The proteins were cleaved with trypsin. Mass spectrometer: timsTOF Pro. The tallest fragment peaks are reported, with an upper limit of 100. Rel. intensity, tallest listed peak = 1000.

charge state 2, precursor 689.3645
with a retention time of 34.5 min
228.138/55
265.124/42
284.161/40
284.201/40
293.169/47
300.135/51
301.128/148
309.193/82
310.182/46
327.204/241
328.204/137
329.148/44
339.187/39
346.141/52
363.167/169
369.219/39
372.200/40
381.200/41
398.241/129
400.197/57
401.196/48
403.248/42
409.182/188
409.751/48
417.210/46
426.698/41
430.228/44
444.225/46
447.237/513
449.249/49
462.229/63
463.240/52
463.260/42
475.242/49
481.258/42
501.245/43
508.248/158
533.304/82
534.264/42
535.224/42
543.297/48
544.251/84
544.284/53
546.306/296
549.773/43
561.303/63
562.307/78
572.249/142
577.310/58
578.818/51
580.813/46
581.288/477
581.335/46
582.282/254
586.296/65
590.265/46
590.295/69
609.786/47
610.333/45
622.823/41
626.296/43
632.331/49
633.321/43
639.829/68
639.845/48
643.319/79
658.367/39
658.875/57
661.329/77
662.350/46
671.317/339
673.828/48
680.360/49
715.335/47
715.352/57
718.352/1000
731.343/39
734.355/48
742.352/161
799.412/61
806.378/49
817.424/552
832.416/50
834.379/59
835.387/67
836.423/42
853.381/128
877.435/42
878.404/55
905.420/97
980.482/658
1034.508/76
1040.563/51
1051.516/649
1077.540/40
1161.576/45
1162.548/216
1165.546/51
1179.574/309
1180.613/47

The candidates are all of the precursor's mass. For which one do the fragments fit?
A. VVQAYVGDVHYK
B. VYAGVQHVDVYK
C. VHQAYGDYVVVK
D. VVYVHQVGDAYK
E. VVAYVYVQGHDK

The answer is A, VVQAYVGDVHYK. Matched ions (b and y): 15 for A, 2 for B, 1 for C, 4 for D and 3 for E.

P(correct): 99%
Peak annotations:
718.352,y6
980.482,y8
1051.516,y9
817.424,y7
447.237,y3
581.288,y10-H2O²⁺
1179.574,y10
546.306,y4
327.204,b3
1162.548,y10-NH3
409.182,GDVH internal
363.167,QAY internal
301.128,HY internal
398.241,b4
309.193,b3-H2O
643.319,y5-H2O
661.329,y5
1034.508,y9-NH3
590.295,y10²⁺
639.829,y11²⁺
561.303,b5
799.412,y7-H2O
400.197,VHY internal
544.284,b5-NH3
832.416,b8
680.360,prec-H2O²⁺
543.297,b5-H2O
310.182,y2
1161.576,y10-H2O